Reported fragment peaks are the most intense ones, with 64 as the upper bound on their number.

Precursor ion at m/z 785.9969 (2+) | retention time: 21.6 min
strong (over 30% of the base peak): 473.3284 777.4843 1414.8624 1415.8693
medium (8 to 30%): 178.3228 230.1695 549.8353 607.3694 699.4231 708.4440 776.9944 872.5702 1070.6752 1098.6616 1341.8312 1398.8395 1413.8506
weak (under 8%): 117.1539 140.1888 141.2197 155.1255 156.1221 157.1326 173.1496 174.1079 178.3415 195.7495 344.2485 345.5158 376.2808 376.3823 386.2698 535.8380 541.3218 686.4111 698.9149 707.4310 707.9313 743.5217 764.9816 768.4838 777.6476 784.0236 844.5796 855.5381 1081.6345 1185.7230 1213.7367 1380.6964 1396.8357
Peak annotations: y2 +PK[TMT6plex] (473.3284), y4 +PE (699.4231), y6 +K[TMT6plex]E (1185.7230), b1 +[TMT6plex]-R (386.2698), b2 +K[TMT6plex] (743.5217), b3 +E (872.5702), b5 +PE (1098.6616), b5^2 (549.8353), b3-NH3 (855.5381), b5-NH3 (1081.6345), b5-NH3^2 (541.3218), a3 (844.5796), a5 (1070.6752), prec-H2O^2 (776.9944), prec-NH3^2 (777.4843), intact tag (230.1695)
Peptide call: [TMT6plex]-RK[TMT6plex]EPEPK[TMT6plex] (very likely, 95%)
PTMs: a TMT 6/10/11-plex tag on the N-terminus, a TMT 6/10/11-plex tag on K2 and a TMT 6/10/11-plex tag on K7 | Molecular formula: C62[13C]12H126N15[15N]3O18 | Theoretical neutral mass: 1569.9811 Da | Precursor mass error: -1.2 ppm | Matched intensity: 53% | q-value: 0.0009 | Protein: Flap endonuclease 1 (FEN1, P39748) | Residues: 355-361 | Measured neutral mass: 1569.979 Da | Residues whose order the peaks leave open: P4-E5, P6-K7

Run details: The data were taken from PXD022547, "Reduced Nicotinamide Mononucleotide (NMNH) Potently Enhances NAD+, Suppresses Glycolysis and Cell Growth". Organism of origin: Homo sapiens. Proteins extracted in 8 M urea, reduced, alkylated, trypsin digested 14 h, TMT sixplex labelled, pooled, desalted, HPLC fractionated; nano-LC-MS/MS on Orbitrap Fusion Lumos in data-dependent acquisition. Sample conditions: material: cultured cells. The proteins underwent trypsin digestion. Which instrument and fragmentation? Orbitrap Fusion Lumos and HCD.